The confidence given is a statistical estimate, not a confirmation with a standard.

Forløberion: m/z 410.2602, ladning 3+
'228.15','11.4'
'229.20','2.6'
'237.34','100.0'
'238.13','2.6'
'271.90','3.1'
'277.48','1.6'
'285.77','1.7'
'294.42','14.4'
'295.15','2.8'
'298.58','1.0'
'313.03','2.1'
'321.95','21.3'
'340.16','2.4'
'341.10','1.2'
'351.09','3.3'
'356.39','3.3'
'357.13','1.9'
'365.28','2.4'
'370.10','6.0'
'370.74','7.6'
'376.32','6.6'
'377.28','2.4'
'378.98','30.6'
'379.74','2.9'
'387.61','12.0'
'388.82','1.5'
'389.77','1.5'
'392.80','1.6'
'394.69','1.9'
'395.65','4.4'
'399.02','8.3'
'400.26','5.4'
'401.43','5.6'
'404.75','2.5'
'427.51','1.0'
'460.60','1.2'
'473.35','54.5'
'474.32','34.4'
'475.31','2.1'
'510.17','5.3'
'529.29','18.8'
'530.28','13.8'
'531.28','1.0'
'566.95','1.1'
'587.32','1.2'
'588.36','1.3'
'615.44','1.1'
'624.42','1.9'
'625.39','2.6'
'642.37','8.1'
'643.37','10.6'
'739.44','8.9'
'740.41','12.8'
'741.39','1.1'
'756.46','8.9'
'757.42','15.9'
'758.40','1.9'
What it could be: {"(tmt)-NELGLPK(tmt)": 0.60, "(tmt)-AVELNPK(tmt)": 0.20}
More than one sequence is compatible with the scan.
Observed mass: 1227.759 Da
Identified fragments for the first candidate: y2²⁺ or b2²⁺ at 237.34, y1 at 376.32, y1+i at 377.28, y5²⁺ or b5²⁺ at 378.98, y2 at 473.35, b4 or y4 at 643.37, b5-NH3 or y5-NH3 at 739.44, b5 or y5 at 756.46

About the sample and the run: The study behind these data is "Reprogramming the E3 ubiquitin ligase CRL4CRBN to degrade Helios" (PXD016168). The biological material was derived from Homo sapiens. Sample conditions: run type: fraction series; strain: Jurkat; material: cells; health: T-cell acute lymphoblastic leukemia cell line; time: 4 hours; tmt channels: vehicle (DMSO) x3, ALV1 1 µM, ALV2 1 µM; fraction: 1. For digestion, trypsin was used. Spectra were acquired by CID fragmentation; the instrument was Orbitrap Fusion Lumos. Expect fragment mass errors of up to 0.5 m/z.